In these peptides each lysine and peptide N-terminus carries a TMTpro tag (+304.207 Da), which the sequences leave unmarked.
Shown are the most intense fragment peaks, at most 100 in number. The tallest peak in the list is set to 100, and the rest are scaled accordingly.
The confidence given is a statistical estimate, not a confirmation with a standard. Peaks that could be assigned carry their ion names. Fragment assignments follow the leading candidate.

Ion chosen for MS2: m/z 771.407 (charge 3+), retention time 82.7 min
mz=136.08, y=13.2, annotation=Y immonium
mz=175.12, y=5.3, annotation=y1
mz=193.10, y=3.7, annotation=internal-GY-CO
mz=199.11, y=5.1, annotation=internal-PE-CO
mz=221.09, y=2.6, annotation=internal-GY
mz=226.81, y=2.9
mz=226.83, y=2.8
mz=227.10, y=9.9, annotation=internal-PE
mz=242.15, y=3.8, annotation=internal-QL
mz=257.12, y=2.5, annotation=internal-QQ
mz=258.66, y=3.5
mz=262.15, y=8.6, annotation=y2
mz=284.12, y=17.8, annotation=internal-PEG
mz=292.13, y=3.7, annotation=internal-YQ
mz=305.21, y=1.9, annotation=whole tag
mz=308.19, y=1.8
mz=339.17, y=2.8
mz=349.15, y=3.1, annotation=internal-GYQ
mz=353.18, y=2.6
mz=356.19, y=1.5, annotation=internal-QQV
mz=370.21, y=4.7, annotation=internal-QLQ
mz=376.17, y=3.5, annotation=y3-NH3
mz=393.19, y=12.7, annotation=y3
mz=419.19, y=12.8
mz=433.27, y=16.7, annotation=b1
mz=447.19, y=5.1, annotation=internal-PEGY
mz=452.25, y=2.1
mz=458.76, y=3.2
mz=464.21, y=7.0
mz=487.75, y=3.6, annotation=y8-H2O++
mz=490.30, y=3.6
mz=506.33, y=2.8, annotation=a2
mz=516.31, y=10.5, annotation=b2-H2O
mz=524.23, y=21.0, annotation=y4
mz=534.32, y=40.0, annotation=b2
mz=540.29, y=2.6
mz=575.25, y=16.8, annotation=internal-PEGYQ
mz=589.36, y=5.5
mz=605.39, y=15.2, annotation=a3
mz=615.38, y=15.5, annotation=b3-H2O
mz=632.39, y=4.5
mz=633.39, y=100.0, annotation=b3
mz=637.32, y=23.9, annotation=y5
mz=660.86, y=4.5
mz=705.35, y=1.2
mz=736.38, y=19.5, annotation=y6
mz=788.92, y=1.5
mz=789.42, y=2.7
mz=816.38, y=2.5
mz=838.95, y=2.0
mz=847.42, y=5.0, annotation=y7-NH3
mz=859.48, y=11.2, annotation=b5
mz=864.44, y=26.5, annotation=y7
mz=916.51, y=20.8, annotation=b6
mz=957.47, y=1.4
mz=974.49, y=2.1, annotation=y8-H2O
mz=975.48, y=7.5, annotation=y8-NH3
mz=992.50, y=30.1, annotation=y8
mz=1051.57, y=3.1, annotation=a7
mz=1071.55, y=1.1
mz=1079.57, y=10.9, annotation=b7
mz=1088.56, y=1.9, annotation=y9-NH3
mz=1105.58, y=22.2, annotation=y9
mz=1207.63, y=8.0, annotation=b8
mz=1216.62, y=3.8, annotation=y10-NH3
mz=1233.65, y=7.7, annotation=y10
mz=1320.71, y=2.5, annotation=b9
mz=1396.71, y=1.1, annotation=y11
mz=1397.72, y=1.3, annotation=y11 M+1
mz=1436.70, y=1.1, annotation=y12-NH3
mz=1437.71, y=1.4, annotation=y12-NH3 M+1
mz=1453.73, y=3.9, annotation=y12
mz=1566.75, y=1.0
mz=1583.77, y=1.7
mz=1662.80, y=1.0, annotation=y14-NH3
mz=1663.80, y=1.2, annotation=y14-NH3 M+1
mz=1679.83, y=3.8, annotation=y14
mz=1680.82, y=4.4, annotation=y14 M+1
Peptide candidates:
1) QTVPEGYQLQQVLMMSR, probability 0.99
PTMs: only the fixed ones; Elemental formula: C94[13C]7H167N25[15N]2O30S2; Share of listed intensity explained: 88%; Measured neutral mass: 2311.199 Da

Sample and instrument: The protease here was trypsin. Acquisition was done on Orbitrap Fusion Lumos.